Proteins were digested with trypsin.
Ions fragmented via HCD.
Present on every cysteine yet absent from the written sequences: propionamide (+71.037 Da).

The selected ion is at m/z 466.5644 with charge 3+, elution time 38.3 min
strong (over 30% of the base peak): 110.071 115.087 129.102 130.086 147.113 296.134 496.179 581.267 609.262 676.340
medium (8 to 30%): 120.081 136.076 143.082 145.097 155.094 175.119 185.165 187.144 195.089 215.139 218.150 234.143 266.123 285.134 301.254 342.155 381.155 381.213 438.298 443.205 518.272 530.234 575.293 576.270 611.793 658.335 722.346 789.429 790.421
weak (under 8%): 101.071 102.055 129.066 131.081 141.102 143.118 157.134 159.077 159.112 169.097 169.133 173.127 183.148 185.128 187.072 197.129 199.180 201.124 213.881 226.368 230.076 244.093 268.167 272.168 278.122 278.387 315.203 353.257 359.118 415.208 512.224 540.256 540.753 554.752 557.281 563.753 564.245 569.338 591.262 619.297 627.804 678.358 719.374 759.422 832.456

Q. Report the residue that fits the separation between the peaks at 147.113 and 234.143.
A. They sit 87.030 apart, and that matches serine (S) (residue mass 87.032).

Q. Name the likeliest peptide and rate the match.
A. HQDDIITGHFSK
Match confidence: secure, 99%
Other contenders: none close

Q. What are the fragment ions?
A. Imm-Q 101.071 | Imm-H 110.071 | Imm-F 120.081 | y1-H2O 129.102 | y1-NH3 130.086 | int TG-CO 131.081 | y1 147.113 | int TG 159.077 | int IT-CO 187.144 | int GH 195.089 | int IT-H2O 197.129 | int IT 215.139 | y2 234.143 | int QD 244.093 | b2 266.123 | int TGH-H2O 278.122 | int HF 285.134 | int TGH 296.134 | int GHF 342.155 | int QDD 359.118 | b3 381.155 | y3 381.213 | int TGHF 443.205 | b4 496.179 | y4 518.272 | y5-H2O 557.281 | y5 575.293 | a5 581.267 | b5 609.262 | y6-H2O 658.335 | y6 676.340 | b6 722.346 | y7 789.429

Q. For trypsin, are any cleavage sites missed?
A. No missed cleavages.

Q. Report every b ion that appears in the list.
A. b2, b3, b4, b5 and b6.

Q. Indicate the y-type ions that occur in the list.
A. y1, y2, y3, y4, y5, y6 and y7.